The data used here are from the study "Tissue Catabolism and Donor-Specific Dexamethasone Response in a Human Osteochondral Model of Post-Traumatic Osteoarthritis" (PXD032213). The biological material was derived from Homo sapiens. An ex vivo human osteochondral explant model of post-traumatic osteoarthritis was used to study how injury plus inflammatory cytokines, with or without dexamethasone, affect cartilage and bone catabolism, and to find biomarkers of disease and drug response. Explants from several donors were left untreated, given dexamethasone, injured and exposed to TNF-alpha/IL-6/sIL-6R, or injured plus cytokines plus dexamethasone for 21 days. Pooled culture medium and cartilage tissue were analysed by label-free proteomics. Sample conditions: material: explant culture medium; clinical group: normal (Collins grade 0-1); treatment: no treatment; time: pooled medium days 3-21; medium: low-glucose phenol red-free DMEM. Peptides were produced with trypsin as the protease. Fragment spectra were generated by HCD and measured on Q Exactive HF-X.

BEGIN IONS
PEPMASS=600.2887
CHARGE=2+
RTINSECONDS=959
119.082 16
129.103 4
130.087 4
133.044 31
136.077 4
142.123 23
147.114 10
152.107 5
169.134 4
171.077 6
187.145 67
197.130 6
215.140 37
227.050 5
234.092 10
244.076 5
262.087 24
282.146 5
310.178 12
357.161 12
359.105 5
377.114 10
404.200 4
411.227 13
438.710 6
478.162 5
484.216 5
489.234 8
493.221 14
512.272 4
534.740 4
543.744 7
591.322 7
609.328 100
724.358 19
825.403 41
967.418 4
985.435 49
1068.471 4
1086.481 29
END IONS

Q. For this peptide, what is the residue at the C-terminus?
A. Lysine, K.

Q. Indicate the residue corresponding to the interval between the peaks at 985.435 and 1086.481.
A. The observed gap, 101.046, agrees with the residue mass of threonine (T), 101.048.

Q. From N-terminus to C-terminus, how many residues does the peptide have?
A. The peptide is 10 residues long.

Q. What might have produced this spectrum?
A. ITC(cam)TDPTTYK
Confidence in the match: 99%

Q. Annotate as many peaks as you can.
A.
- 129.10: y1-18
- 130.09: y1-17
- 133.04: imm(C(cam))
- 136.08: imm(Y)
- 147.11: y1
- 187.15: a2
- 197.13: b2-18
- 215.14: b2
- 234.09: internal TC(cam)-28
- 244.08: internal TC(cam)-18
- 262.09: internal TC(cam)
- 310.18: y2
- 357.16: b3-18
- 359.11: internal C(cam)TD-18
- 377.11: internal C(cam)TD
- 404.20: y7-18^2
- 411.23: y3
- 478.16: internal TC(cam)TD
- 484.22: y8-18^2
- 493.22: y8^2
- 512.27: y4
- 534.74: y9-18^2
- 543.74: y9^2
- 591.32: y5-18
- 609.33: y5
- 724.36: y6
- 825.40: y7
- 967.42: y8-18
- 985.44: y8
- 1068.47: y9-18
- 1086.48: y9

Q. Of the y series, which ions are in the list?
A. y1, y2, y3, y4, y5, y6, y7, y8 and y9.